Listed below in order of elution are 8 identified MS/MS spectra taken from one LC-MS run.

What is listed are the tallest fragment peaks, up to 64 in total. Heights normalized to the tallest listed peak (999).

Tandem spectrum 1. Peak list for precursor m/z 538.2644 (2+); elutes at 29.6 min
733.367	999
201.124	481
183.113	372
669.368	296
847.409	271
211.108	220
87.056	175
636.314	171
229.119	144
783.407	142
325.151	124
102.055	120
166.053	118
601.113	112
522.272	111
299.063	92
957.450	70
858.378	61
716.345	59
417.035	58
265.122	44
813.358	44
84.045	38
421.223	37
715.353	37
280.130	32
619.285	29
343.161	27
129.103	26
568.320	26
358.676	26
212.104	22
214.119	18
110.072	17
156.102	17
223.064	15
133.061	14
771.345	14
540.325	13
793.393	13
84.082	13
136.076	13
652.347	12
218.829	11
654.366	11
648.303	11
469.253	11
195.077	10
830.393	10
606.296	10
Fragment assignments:
ion	m/z
y1	166.053
y2	265.122
y3	421.223
y4	522.272
y5	636.314
y6	733.367
y7	847.409
b2	229.119
b3	343.161
y5-NH3	619.285
y6-CH4SO	669.368
y6-H2O	715.353
y6-NH3	716.345
y6-NH3++	358.676
y7-CH4SO	783.407
b2-H2O	211.108
b3-H2O	325.151
b7-H2O	793.393
a1	102.055
a2	201.124
int(NP)	212.104
int(VN)	214.119
int(PNTR)	469.253
int(PNTRV)	568.320
imm(E-H2O)	84.045
imm(N)	87.056
First choice: EVNPNTRVM[+15.9949]
Reliability: confident, 99%
Chemical formula: C43H74N14O16S | Error: +1.4 ppm | Matched intensity: 78% | Precursor neutral mass: 1074.514 Da | Order not fixed by the main ion series: E1-V2

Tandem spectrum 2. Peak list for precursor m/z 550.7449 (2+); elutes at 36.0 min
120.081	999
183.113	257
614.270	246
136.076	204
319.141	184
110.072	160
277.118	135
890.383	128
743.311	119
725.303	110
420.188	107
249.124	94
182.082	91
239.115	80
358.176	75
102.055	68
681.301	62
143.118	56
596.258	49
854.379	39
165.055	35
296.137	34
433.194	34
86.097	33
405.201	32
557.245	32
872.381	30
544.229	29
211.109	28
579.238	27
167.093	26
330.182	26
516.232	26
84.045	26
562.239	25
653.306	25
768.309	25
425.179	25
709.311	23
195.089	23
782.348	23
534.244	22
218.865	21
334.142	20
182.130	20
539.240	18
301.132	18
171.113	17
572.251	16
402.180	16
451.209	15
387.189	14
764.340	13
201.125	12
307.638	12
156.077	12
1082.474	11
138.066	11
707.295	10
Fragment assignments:
ion	m/z
y1	182.082
y2	319.141
y3	420.188
y4	557.245
y5	614.270
y5++	307.638
y6	743.311
y7	890.383
b2	211.109
b3	358.176
b6	681.301
b7	782.348
y2-H2O	301.132
y3-H2O	402.180
y4-H2O	539.240
y5-H2O	596.258
y6-H2O	725.303
b7-H2O	764.340
a1	84.045
a2	183.113
a3	330.182
a6	653.306
int(GH-CO)	167.093
int(GH)	195.089
int(HT)	239.115
int(FE-CO)	249.124
int(FE)	277.118
int(GHT)	296.137
int(FEG)	334.142
int(EGHT)	425.179
int(GHTH)	433.194
imm(E)	102.055
imm(H)	110.072
imm(F)	120.081
imm(Y)	136.076
First choice: [-17.0265]-QVFEGHTHY
Reliability: confident, 99%
Chemical formula: C51H65N13O15 | Error: +2.7 ppm | Matched intensity: 86% | Precursor neutral mass: 1099.475 Da | Order not fixed by the main ion series: Q1-V2

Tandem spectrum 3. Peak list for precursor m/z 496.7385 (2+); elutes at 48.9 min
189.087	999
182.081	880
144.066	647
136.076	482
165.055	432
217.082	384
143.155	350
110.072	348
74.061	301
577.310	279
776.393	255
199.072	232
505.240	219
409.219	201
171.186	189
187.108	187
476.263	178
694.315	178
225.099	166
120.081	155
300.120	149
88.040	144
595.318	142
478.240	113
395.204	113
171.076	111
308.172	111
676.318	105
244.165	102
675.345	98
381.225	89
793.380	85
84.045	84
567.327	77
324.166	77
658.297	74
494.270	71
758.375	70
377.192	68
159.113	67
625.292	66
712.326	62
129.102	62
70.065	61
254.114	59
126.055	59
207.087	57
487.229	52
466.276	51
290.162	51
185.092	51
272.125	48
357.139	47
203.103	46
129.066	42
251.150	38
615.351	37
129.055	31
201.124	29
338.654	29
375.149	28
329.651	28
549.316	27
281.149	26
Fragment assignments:
ion	m/z
y1	182.081
y2	281.149
y4	505.240
y6	675.345
y7	776.393
b2	217.082
b4	375.149
b6	625.292
b7	712.326
y4-H2O	487.229
y7-H2O	758.375
b2-H2O	199.072
b3-H2O	300.120
b4-H2O	357.139
b7-H2O	694.315
b8-H2O	793.380
a1	88.040
a2	189.087
int(SV-CO)	159.113
int(TT-H2O)	185.092
int(SV)	187.108
int(TT)	203.103
int(HS-H2O)	207.087
int(HS)	225.099
int(IH)	251.150
int(GIH)	308.172
int(HSV)	324.166
int(GIHS)	395.204
int(TGIH)	409.219
imm(T)	74.061
imm(H)	110.072
imm(Y)	136.076
First choice: DTTGIHSVY
Reliability: confident, 99%
Chemical formula: C43H65N11O16 | Error: +1.4 ppm | Matched intensity: 62% | Precursor neutral mass: 991.462 Da | Order not fixed by the main ion series: D1-T2

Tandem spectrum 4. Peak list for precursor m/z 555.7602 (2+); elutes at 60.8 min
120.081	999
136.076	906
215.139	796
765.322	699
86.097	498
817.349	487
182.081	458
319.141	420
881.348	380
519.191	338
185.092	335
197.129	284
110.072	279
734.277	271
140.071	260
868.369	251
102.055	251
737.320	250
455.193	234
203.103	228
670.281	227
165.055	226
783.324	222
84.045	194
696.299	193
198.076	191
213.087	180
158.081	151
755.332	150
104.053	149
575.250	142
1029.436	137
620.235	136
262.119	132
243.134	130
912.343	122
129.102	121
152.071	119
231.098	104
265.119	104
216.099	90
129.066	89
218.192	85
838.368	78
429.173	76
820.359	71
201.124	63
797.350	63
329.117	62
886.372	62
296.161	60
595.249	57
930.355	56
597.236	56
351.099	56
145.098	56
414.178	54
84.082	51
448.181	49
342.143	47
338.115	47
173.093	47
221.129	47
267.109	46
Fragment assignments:
ion	m/z
y1	182.081
y2	319.141
y3	448.181
y4	595.249
y5	696.299
y6	797.350
y7	868.369
b2	243.134
b3-H2O	296.161
a1	102.055
a2	215.139
int(AT-CO)	145.098
int(AT)	173.093
int(TT-H2O)	185.092
int(TT)	203.103
int(EH)	267.109
int(FEH)	414.178
imm(E-H2O)	84.045
imm(L/I)	86.097
imm(H)	110.072
imm(F)	120.081
imm(Y)	136.076
First choice: EIATTFEHY
Reliability: confident, 99%
Chemical formula: C51H71N11O17 | Error: +2.6 ppm | Matched intensity: 48% | Precursor neutral mass: 1109.506 Da | Order not fixed by the main ion series: E1-I2

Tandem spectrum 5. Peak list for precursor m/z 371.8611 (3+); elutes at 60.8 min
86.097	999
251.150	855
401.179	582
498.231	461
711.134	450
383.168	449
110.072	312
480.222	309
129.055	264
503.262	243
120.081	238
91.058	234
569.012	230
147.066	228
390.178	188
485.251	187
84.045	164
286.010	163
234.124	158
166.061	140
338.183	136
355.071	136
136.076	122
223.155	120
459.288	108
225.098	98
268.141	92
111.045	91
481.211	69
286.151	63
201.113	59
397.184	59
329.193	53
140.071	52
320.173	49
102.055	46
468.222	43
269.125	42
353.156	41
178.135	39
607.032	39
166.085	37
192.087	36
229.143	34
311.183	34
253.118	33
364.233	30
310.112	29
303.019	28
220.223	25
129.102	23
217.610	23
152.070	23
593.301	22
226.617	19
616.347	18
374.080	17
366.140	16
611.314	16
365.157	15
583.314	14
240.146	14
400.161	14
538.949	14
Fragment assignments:
ion	m/z
y1	166.085
y2	253.118
y3	390.178
y4	503.262
y5	616.347
b2	286.151
b3	401.179
b4	498.231
b5	611.314
y4-H2O	485.251
b2-H2O	268.141
b2-NH3	269.125
b3-H2O	383.168
b3-H2O++	192.087
b4-H2O	480.222
b5-H2O	593.301
a1	102.055
int(LH-CO)	223.155
int(HS)	225.098
int(LH)	251.150
int(LHS-H2O)	320.173
int(LHS)	338.183
int(LLH)	364.233
imm(E-H2O)	84.045
imm(L/I)	86.097
imm(H)	110.072
imm(F)	120.081
First choice: ERDPLLHSF
Reliability: confident, 99%
Chemical formula: C50H76N14O15 | Error: +0.0 ppm | Matched intensity: 65% | Precursor neutral mass: 1112.561 Da | Order not fixed by the main ion series: E1-R2

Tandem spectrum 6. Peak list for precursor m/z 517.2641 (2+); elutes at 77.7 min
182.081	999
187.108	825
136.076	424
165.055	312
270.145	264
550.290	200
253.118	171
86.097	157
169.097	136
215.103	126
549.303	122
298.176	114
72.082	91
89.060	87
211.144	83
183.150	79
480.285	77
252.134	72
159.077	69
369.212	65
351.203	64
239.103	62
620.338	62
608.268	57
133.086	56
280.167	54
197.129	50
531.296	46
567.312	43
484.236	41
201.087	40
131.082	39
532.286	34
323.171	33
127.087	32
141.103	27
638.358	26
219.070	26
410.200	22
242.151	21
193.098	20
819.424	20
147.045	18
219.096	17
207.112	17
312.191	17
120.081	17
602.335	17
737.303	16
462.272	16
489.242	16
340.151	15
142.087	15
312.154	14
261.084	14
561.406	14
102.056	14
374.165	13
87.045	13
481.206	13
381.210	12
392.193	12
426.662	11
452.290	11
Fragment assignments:
ion	m/z
y1	182.081
y2	253.118
y3	340.151
y5	550.290
y8	819.424
b2	215.103
b3	312.154
b5	484.236
a2	187.108
int(SA-CO)	131.082
int(PA-CO)	141.103
int(SA)	159.077
int(PA)	169.097
int(PL-CO)	183.150
int(VP)	197.129
int(PL)	211.144
int(PAT-H2O)	252.134
int(PAT)	270.145
int(PLS-H2O)	280.167
int(PLS)	298.176
int(TPL)	312.191
int(VPAT)	369.212
int(PATPL)	480.285
int(PATPLS)	567.312
imm(V)	72.082
imm(L/I)	86.097
imm(Y)	136.076
First choice: DVPATPLSAY
Reliability: confident, 99%
Chemical formula: C47H72N10O16 | Error: +0.8 ppm | Matched intensity: 75% | Precursor neutral mass: 1032.514 Da | Order not fixed by the main ion series: D1-V2, A4-T5, P6-L7

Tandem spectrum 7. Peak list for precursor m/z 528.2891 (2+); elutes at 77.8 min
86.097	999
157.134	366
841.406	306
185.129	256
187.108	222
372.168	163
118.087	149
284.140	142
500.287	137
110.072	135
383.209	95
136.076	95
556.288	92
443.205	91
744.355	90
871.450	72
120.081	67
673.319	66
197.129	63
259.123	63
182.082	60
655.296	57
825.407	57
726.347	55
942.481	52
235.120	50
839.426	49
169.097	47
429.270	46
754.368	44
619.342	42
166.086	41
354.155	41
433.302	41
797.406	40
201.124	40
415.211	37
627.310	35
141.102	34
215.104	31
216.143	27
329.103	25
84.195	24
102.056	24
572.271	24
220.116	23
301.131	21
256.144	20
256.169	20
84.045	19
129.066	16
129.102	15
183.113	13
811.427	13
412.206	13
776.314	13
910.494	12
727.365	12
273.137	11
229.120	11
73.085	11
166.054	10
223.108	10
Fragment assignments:
ion	m/z
y1	118.087
y4	500.287
y7	871.450
y8	942.481
b2	185.129
b3	256.169
b5	556.288
b7	839.426
a2	157.134
a7	811.427
int(HP)	235.120
int(PW-CO)	256.144
int(YH-CO)	273.137
int(PW)	284.140
int(YH)	301.131
int(AYH)	372.168
int(PWV)	383.209
int(AAYH)	443.205
imm(L/I)	86.097
imm(H)	110.072
imm(Y)	136.076
First choice: LAAYHPWVV
Reliability: confident, 99%
Chemical formula: C53H74N12O11 | Error: +3.5 ppm | Matched intensity: 61% | Precursor neutral mass: 1054.564 Da | Order not fixed by the main ion series: Y4-H5, P6-W7

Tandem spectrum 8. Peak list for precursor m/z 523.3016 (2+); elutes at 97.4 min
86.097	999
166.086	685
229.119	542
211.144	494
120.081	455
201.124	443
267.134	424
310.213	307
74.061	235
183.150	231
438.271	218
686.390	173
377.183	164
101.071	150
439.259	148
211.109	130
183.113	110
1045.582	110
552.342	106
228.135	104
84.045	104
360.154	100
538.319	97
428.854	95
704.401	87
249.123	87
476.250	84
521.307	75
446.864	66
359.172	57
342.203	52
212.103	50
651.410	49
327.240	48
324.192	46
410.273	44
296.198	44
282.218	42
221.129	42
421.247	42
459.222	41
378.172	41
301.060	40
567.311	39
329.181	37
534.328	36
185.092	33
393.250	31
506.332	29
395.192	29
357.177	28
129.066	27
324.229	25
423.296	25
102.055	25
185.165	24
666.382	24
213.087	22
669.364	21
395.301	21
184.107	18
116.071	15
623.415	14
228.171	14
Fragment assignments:
ion	m/z
y1	166.086
y2	267.134
y3	395.192
y6	704.401
b2	229.119
b3	342.203
b4	439.259
b5	552.342
b6	651.410
y2-H2O	249.123
y3-H2O	377.183
y4-H2O	476.250
y6-H2O	686.390
b2-H2O	211.109
b3-H2O	324.192
b4-H2O	421.247
b5-H2O	534.328
a1	102.055
a2	201.124
a6	623.415
int(IP-CO)	183.150
int(IP)	211.144
int(VQ)	228.135
int(VIP)	310.213
int(IPL)	324.229
int(VQT)	329.181
int(VIPL)	423.296
int(PLVQ)	438.271
imm(T)	74.061
imm(E-H2O)	84.045
imm(L/I)	86.097
imm(Q)	101.071
imm(F)	120.081
First choice: EVIPLVQTF
Reliability: confident, 99%
Chemical formula: C50H80N10O14 | Error: +3.0 ppm | Matched intensity: 82% | Precursor neutral mass: 1044.589 Da | Order not fixed by the main ion series: E1-V2

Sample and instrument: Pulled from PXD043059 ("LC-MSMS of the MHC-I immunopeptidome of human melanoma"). The analysed material came from Homo sapiens. Sample details: extract: MHC class I immunoprecipitated peptides. The spectra come from peptides that were not subjected to protease digestion. Note that the instrument was orbitrap.